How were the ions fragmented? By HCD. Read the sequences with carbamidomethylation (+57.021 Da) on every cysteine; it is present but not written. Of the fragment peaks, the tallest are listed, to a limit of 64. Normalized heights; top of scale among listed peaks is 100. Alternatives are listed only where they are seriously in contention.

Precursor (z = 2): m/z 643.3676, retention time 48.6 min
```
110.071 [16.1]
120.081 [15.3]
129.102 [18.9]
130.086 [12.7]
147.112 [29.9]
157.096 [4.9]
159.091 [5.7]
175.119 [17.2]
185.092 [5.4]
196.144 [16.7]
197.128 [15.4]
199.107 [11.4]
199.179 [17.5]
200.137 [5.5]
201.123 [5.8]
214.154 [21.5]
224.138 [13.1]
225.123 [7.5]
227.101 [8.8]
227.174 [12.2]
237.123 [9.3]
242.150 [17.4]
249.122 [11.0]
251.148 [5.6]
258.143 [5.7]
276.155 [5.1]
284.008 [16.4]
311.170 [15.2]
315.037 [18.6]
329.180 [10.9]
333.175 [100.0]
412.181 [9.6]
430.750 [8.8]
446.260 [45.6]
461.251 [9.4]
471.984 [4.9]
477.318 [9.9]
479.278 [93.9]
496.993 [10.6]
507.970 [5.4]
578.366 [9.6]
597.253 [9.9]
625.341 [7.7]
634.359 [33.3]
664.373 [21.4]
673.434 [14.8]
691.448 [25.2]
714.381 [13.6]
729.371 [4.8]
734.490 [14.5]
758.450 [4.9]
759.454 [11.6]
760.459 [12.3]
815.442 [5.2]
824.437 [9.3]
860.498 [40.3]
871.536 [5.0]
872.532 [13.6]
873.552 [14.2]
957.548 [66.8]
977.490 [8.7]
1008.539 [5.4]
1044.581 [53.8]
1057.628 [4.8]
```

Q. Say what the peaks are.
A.
  120.081 imm(F)
  157.096 SP-CO internal
  175.119 y1
  185.092 SP internal
  197.128 PV internal
  201.123 LS internal
  214.154 a2
  224.138 b2-H2O
  225.123 b2-NH3
  242.150 b2
  249.122 TF internal
  311.170 b3-H2O
  329.180 b3
  430.750 y7 2+
  479.278 y8 2+
  634.359 p-H2O 2+
  664.373 y5
  860.498 y7
  957.548 y8
  1044.581 y9

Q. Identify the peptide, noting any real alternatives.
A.
  QLSPPVTFQLR: 99%

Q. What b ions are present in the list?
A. b2 and b3.